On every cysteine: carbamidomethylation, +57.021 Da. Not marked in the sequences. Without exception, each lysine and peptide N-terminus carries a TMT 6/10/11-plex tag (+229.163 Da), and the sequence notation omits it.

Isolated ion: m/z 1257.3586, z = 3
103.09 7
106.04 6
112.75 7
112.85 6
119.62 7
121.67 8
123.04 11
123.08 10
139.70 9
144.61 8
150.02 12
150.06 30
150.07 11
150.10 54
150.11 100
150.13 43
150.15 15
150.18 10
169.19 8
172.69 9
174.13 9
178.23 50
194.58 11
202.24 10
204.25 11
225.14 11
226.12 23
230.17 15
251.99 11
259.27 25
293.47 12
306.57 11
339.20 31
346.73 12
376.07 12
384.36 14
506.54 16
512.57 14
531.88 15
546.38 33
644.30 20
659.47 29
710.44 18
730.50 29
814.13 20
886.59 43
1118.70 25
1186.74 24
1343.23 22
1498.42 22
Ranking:
1. GNQM(+15.99)PDDVNALSPQIIIGAQYIQTAGVALGLK 0.30
2. GNQM(+15.99)PDDVNALSPQIIIGAQYIQTAGVALGIK 0.30
Measured neutral mass: 3769.054 Da
Assigned peaks (best match): tag ion at 230.17, y3+ at 546.38, y4+ at 659.47, y5+ at 730.50, y7+ at 886.59, y10+ at 1186.74

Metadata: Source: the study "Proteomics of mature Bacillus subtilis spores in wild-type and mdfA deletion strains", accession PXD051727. The sample was prepared from Bacillus subtilis PY79. Conditions of this sample: strain: PY79; material: mature spores; extract: high pH reversed-phase peptide fraction; fraction: 7. The sample was digested using trypsin. The mass spectrometer was Orbitrap Fusion.